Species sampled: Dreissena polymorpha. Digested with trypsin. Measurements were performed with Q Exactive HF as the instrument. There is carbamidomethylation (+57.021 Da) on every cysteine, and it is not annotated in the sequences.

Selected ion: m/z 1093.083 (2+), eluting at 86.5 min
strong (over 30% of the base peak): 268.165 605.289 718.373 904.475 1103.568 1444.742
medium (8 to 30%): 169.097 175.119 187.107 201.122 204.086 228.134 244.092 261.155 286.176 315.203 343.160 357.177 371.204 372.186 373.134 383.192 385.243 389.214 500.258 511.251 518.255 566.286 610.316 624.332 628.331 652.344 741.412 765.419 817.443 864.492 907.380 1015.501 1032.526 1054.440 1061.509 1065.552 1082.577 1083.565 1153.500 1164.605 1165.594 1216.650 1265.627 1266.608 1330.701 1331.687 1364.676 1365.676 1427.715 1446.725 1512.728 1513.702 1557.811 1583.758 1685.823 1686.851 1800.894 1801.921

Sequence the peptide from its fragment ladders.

Precursor m/z 1093.083 at 2+ works out to 2184.151 Da neutral mass.

y series from the C-terminal end, starting value H2O + H+ (19.018):
y2 261.155: +242.137 = possibly E + L/I, or K + N
y3 389.214: +128.059 = Q
y4 518.255: +129.041 = E
y5 605.289: +87.034 = S
y6 718.373: +113.084 = L/I
y7 817.443: +99.070 = V
y8 904.475: +87.032 = S
y9 1032.526: +128.051 = Q
y10 1103.568: +71.042 = A
y11 1216.650: +113.082 = L/I
y12 1330.701: +114.051 = N
y13 1444.742: +114.041 = N
y14 1557.811: +113.069 = L/I
y16 1800.894: +243.083 = possibly D + Q, or E + N, or G + W
Gap from the last y ion to MH+: 384.26 = a gap, not read here

Series: b; read from: N-terminus; start: a proton (1.007):
b2 187.107: +186.100 = possibly S + V
b3 286.176: +99.069 = V
b4 385.243: +99.067 = V
b6 628.331: +243.088 = possibly D + Q, or E + N, or G + W
b7 741.412: +113.081 = L/I
b? 1082.577: +341.165 = a gap, not read here

Putting the steps together: [gap 186.100]VV[gap 243.088]LNNLAQSVLSEQ[gap 242.137]. This is not a full sequence. Each L may be isoleucine.

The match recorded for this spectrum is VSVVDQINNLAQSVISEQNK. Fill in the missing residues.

VS accounts for the 186.100 gap (calc. 186.100).
DQ accounts for the 243.088 gap (calc. 243.086).
NK accounts for the 242.137 gap (calc. 242.138).
The whole peptide comes to 2184.139 Da, against 2184.151 measured.

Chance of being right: 0.90
Marked peaks: y2 261.155 | y3 389.214 | y4 518.255 | y5 605.289 | y6 718.373 | y7 817.443 | y8 904.475 | y9 1032.526 | y10 1103.568 | y11 1216.650 | y12 1330.701 | y13 1444.742 | y14 1557.811 | y16 1800.894 | b2 187.107 | b3 286.176 | b4 385.243 | b6 628.331 | b7 741.412 | b10 1082.577 | y3-18 371.204 | y3-17 372.186 | y9-17 1015.501 | y13-17 1427.715 | b2-18 169.097 | b3-18 268.165 | b6-18 610.316 | b10-17 1065.552 | int IS 201.122 | int IN 228.134 | int DQ 244.092 | int VDQ 343.160 | int DQI 357.177